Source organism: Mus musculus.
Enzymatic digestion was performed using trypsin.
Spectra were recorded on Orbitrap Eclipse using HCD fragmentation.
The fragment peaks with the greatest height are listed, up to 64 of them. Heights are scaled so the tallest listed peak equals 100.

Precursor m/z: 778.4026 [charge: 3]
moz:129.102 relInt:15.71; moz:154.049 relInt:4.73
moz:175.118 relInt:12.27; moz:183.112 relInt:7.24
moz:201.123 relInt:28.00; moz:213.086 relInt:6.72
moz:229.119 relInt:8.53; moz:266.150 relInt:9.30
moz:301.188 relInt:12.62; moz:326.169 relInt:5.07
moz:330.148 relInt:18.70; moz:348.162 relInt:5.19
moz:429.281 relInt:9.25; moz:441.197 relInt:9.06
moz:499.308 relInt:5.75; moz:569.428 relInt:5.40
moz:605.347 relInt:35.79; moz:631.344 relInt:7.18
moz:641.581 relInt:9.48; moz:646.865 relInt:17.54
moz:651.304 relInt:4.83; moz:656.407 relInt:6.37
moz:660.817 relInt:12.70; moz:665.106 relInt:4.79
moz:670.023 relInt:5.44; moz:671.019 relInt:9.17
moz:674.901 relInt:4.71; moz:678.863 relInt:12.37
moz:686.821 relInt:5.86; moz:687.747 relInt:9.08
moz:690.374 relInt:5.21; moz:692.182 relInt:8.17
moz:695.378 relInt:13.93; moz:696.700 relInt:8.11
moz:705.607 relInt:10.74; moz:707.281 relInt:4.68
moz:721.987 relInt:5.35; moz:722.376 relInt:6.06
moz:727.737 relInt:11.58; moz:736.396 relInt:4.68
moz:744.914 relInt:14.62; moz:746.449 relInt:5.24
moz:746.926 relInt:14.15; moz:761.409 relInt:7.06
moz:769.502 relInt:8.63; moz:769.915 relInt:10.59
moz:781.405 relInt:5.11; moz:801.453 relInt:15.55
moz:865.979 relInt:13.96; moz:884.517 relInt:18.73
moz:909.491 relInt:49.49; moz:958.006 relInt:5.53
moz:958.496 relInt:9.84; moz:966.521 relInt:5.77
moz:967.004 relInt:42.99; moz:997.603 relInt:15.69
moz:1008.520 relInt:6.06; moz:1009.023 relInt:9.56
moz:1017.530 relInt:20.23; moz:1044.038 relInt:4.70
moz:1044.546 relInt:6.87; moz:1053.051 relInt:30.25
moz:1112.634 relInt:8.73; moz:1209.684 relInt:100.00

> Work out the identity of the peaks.
y1 +R at 175.118, y11++ at 631.344, y12++ +Q at 695.378, y13++ +V at 744.914, y14++ +L at 801.453, y15++ +E at 865.979, y16++ +S at 909.491, y17++ +N[+0.9840] at 967.004, y18++ +T at 1017.530, y19++ +A at 1053.051, b2 +EV at 229.119, y13-NH3++ at 736.396, y17-H2O++ at 958.006, y17-NH3++ at 958.496, y18-H2O++ at 1008.520, y18-NH3++ at 1009.023, y19-H2O++ at 1044.038, a2 at 201.123, y19-H2O++ iso1 at 1044.546

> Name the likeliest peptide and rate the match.
EVATN[+0.9840]SELVQSGKSEISELRR
Certainty: firm

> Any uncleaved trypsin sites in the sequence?
2: after K13 and R20.

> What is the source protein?
Keratin, type I cytoskeletal 14 (Krt14, Q61781), residues 322 to 342; it is shared, with other genes numbering 3.

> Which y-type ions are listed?
y1, y11, y12, y13, y14, y15, y16, y17, y18 and y19.

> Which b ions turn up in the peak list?
b2.